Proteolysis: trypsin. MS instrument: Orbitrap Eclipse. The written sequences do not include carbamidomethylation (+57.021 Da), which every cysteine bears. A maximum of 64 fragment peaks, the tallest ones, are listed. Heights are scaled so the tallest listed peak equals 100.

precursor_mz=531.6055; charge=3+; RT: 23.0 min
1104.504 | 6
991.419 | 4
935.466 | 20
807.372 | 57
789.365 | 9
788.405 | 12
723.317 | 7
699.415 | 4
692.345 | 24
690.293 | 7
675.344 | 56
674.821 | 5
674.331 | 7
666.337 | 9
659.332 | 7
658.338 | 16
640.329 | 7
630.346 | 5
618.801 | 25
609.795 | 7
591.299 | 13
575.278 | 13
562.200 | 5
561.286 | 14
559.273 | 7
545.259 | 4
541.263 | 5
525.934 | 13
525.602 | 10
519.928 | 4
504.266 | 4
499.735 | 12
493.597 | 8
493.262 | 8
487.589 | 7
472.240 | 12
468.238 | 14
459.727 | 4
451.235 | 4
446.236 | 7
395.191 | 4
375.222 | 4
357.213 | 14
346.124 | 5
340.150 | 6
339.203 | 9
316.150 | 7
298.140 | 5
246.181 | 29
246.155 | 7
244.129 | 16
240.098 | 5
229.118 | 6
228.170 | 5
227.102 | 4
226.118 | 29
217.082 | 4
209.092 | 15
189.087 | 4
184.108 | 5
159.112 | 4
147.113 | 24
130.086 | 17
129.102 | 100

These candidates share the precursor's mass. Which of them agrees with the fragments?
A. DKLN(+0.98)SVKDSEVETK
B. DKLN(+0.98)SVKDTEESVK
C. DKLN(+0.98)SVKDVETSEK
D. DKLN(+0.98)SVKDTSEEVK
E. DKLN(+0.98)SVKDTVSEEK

Result: D, DKLN(+0.98)SVKDTSEEVK. Matched b and y ions per candidate: 14 for A, 16 for B, 15 for C, 19 for D and 16 for E.

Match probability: 99%
Peak assignments:
129.102,y1-H2O
130.086,y1-NH3
147.113,y1
189.087,TS internal
217.082,DT internal
226.118,b2-H2O
227.102,b2-NH3
228.170,y2-H2O
229.118,LN(+0.98) internal
244.129,b2
246.181,y2
298.140,LN(+0.98)S-H2O internal
316.150,LN(+0.98)S internal
339.203,b3-H2O
346.124,SEE internal
357.213,b3
375.222,y3
451.235,b8(2+)
459.727,y8-NH3(2+)
468.238,y8(2+)
472.240,b4
493.262,y13(3+)
493.597,y13(3+) 13C
504.266,y4
525.602,prec-H2O(3+)
525.934,prec-NH3(3+)
541.263,b5-H2O
559.273,b5
561.286,y10(2+)
591.299,y5
609.795,b11(2+)
618.801,y11(2+)
630.346,a6
640.329,b6-H2O
658.338,b6
666.337,y12-H2O(2+)
674.331,y6-H2O
675.344,y12(2+)
692.345,y6
789.365,y7-H2O
807.372,y7
935.466,y8